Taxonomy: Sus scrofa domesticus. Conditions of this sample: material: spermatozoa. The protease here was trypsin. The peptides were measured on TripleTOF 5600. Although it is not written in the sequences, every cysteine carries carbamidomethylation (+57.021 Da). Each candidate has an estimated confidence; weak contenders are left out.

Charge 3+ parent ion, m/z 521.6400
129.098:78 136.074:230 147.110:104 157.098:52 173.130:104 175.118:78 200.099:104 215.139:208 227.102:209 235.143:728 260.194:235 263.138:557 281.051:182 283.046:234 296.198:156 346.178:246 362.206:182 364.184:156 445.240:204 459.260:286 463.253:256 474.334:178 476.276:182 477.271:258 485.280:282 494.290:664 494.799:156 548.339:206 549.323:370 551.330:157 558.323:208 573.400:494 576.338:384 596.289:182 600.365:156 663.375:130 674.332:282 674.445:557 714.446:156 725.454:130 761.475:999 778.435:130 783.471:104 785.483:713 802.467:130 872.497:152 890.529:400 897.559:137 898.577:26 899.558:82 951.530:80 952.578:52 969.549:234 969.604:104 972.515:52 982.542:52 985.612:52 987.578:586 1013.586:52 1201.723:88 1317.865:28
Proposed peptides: {"VYVTLPESTVTLLK": "99%"}
Modifications: none; Elemental formula: C73H123N15O22; Theoretical neutral mass: 1561.8967 Da; Share of listed intensity explained: 63%; Order not shown by the fragments: V1-Y2, T11-L12
Fragment ions:
y1+ +K	147.11
y2+ +L	260.19
y4+ +TL	474.33
y5+ +V	573.40
y6+ +T	674.45
y7+ +S	761.48
y8+ +E	890.53
y9+ +P	987.58
y9++	494.29
y11+ +TL	1201.72
b2+ +VY	263.14
b3+ +V	362.21
b4+ +T	463.25
b5+ +L	576.34
y8-H2O+	872.50
y9-H2O+	969.55
y9-H2O++	485.28
b4-H2O+	445.24
b5-H2O+	558.32
b9-H2O+	972.52
a2+	235.14
internal TL	215.14
internal PE	227.10
internal YVT-H2O	346.18
internal YVT	364.18
internal YVTL	477.27
Y immonium	136.07